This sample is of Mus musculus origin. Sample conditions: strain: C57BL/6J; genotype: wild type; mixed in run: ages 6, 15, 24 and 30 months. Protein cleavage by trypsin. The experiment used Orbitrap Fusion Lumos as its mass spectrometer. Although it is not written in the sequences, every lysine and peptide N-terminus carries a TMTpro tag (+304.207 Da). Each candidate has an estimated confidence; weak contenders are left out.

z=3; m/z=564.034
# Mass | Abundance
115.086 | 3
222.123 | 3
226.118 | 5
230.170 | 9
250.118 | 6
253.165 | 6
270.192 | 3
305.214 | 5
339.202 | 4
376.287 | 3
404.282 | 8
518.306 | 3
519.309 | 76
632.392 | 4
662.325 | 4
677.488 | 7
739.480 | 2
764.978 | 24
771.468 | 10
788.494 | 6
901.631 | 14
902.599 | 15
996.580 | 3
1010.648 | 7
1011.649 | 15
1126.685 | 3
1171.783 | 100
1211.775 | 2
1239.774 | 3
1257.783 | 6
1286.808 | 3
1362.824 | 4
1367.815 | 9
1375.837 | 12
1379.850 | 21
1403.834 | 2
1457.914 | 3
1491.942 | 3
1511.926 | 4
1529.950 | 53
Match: VDIRPQLLK
Probability: 99%
Other candidates: nothing close
Explained intensity: 55%
Organism: Mus musculus
Measured neutral mass: 1689.080 Da
Stretches of unproven order: P5-Q6
Peak assignments: internal PQ 226.118, internal IR 270.192, intact tag 305.214, internal PQL 339.202, a1 376.287, b1 404.282, b2 519.309, b3 632.392, y3 677.488, b4-NH3 771.468, b4 788.494, y5 902.599, b6-NH3 996.580, b7 1126.685, y7 1171.783, a8 1211.775, b8 1239.774, y8 1286.808